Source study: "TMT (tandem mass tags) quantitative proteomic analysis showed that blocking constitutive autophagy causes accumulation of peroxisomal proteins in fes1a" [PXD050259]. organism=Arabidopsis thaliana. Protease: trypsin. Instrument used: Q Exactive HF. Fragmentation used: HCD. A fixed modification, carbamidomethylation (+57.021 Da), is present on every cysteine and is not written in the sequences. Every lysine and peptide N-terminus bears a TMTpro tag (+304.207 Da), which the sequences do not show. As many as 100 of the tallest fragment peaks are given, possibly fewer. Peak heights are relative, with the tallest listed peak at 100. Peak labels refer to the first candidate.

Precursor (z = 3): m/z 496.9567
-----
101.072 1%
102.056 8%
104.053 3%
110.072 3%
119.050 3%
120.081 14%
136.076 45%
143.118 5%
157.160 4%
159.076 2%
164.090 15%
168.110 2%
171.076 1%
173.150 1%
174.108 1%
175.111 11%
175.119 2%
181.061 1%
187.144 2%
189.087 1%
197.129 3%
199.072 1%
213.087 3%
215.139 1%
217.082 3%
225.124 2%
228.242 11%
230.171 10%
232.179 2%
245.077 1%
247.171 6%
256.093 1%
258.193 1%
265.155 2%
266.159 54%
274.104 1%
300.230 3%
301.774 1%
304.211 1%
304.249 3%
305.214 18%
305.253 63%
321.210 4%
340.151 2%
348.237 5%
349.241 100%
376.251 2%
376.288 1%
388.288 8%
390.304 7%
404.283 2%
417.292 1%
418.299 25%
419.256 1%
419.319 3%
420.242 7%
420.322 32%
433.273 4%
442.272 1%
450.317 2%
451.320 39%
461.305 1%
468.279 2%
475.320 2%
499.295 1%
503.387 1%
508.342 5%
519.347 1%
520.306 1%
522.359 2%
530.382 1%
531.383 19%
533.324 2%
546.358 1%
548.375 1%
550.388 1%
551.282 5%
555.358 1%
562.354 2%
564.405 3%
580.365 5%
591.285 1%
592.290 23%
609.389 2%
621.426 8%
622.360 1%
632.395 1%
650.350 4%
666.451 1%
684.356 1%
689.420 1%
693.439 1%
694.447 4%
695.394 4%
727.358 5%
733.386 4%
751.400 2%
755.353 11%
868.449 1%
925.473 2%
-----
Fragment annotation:
mz,ion
136.076,immonium Y
305.214,cleaved tag
420.242,b1
451.320,y1
564.405,y2
592.290,b3
621.426,y3
727.358,a4
755.353,b4
Candidate: DGDYIGIK - firm, 99%
Molecular formula: C55[13C]14H111N11[15N]4O20 | Error: +0.1 ppm | Matched intensity: 23% | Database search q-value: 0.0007 | Source protein: PLAT domain-containing protein 1 (PLAT1, O65660) | Measured neutral mass: 1487.848 Da